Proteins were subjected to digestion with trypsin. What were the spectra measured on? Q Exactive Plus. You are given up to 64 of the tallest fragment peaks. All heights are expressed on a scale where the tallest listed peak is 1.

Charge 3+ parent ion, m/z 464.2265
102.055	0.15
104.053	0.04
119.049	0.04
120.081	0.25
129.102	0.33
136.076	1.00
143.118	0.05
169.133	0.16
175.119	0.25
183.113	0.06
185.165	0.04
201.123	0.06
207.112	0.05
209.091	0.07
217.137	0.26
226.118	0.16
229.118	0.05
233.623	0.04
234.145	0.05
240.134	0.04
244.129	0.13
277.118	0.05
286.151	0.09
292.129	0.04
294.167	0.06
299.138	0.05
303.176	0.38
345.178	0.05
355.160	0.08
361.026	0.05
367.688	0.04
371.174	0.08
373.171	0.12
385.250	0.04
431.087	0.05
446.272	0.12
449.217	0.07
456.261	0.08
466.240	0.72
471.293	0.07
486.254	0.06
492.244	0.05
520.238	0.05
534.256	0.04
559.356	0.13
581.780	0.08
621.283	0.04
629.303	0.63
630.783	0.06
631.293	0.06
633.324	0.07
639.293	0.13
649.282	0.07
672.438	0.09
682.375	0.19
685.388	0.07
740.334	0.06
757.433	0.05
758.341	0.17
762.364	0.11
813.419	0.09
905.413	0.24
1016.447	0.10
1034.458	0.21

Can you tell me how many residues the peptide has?
Peptide length = 10 residues.

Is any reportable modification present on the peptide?
No, nothing to report.

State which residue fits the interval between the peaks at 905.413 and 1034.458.
Gap: 129.045 | Match: glutamate (E) | Residue mass: 129.043

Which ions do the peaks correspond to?
175.119	y1
303.176	y2
466.240	y3
233.623	y3²⁺
629.303	y4
758.341	y5
905.413	y6
1034.458	y7
581.780	y8²⁺
639.293	y9²⁺
229.118	b2
486.254	b4
633.324	b5
762.364	b6
286.151	y2-NH3
449.217	y3-NH3
740.334	y5-H2O
1016.447	y7-H2O
630.783	y9-NH3²⁺
373.171	b6-NH3²⁺
201.123	a2
244.129	internal-DK
277.118	internal-EF
292.129	internal-YQ
520.238	internal-DKEF
534.256	internal-KEFE
102.055	imm E
120.081	imm F
136.076	imm Y

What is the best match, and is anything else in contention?
LDKEFEYYQR
Reliability: high, 99%

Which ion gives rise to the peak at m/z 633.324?
Peak m/z 633.324 -> b5: the first 5 residues (LDKEF), charge 1+.

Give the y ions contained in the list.
y1, y2, y3, y4, y5, y6, y7, y8 and y9.

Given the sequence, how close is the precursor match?
Using the theoretical m/z of 464.2261, one obtains an error of +0.9 ppm.

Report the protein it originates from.
dihydrofolate reductase (NEZAVI_LOCUS10280, A0A9P0HFR8), residues 26 to 35.